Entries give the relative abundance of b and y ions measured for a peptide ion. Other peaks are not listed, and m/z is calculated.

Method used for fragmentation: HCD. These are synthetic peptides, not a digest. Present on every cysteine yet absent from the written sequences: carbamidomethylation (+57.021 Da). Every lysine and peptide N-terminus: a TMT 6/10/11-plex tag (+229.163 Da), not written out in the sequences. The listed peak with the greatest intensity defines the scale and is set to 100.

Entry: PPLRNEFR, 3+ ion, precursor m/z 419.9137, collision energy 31
175.119 62 y1
283.140 1 y4++
322.187 85 y2
327.223 33 b1
347.234 19 b4++
361.191 4 y5++
404.256 21 b5++
424.276 2 b2
451.230 12 y3
466.259 13 y7++
468.777 100 b6++
537.360 19 b3
542.311 42 b7++
565.273 40 y4
931.511 4 y7

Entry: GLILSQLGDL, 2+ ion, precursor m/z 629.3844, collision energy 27
132.102 13 y1
247.129 20 y2
304.150 11 y3
400.276 5 b2
417.234 21 y4
513.360 35 b3
545.293 3 y5
626.444 59 b4
632.325 4 y6
713.476 23 b5
841.534 100 b6
954.619 22 b7
1011.640 14 b8
1126.667 12 b9

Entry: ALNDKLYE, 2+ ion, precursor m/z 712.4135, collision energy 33
301.207 40 b1
311.124 5 y2
414.291 24 b2
500.813 44 b5++
528.334 11 b3
557.355 77 b6++
638.887 100 b7++
643.361 91 b4
781.466 70 y4
896.493 7 y5
1010.536 19 y6
1113.703 3 b6
1123.620 20 y7

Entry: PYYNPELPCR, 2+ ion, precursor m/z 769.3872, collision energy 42
175.119 100 y1
327.223 10 b1
335.150 12 y2
432.202 90 y3
490.286 90 b2
545.286 84 y4
653.350 48 b3
674.329 5 y5
767.393 97 b4
771.382 38 y6
864.445 7 b5
885.425 12 y7
993.488 28 b6
1048.488 12 y8
1106.572 3 b7
1211.551 7 y9

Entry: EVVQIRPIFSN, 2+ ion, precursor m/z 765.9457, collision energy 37
359.213 52 b1
458.281 43 b2
557.350 37 b3
577.298 2 y5
685.408 100 b4
733.399 65 y6
798.492 72 b5
846.483 19 y7
974.542 26 y8
1073.610 33 y9
1172.679 33 y10

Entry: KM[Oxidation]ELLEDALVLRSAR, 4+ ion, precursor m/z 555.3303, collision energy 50
175.119 100 y1
245.148 2 y4++
246.156 16 y2
294.218 19 b1++
301.690 5 y5++
333.188 45 y3
351.224 8 y6++
367.735 2 b2++
407.767 8 y7++
432.257 19 b3++
443.285 100 y8++
488.799 11 b4++
489.289 6 y4
500.799 16 y9++
545.341 19 b5++
565.320 11 y10++
587.428 6 b1
602.373 7 y5
609.862 5 b6++
621.862 8 y11++
667.375 16 b7++
678.404 6 y12++
701.442 8 y6
814.526 2 y7
885.563 8 y8
1000.590 6 y9
1129.632 2 y10
1242.716 2 y11